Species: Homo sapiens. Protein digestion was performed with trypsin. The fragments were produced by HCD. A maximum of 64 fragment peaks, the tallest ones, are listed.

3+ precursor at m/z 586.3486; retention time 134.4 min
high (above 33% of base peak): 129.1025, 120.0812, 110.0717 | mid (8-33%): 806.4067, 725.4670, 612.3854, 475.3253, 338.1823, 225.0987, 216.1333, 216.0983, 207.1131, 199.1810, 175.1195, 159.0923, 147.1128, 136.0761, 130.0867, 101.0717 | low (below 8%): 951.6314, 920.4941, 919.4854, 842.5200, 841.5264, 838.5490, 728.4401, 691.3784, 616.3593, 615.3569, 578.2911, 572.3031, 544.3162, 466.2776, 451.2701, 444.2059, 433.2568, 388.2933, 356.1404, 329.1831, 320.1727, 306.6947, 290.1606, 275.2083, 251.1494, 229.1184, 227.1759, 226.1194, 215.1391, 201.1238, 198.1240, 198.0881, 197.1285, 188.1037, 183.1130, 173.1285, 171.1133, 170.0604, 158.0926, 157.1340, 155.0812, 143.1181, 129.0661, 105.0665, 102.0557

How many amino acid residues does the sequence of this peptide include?
15 residues long.

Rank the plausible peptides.
FSKSQLDIIIHSLKK - 99%

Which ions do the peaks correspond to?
{"129.1025": "y1-H2O", "120.0812": "F immonium", "110.0717": "H immonium", "130.0867": "y1-NH3", "147.1128": "y1", "612.3854": "y5", "475.3253": "y4", "725.4670": "y6", "101.0717": "Q immonium", "338.1823": "IHS internal", "806.4067": "b7", "207.1131": "a2", "838.5490": "y7", "329.1831": "SQL internal", "306.6947": "y5 2+", "275.2083": "y2", "691.3784": "b6", "466.2776": "HSLK internal", "951.6314": "y8", "578.2911": "b5", "920.4941": "b8 13C", "320.1727": "IHS-H2O internal", "451.2701": "IIHS internal", "388.2933": "y3", "919.4854": "b8", "444.2059": "SQLD internal"}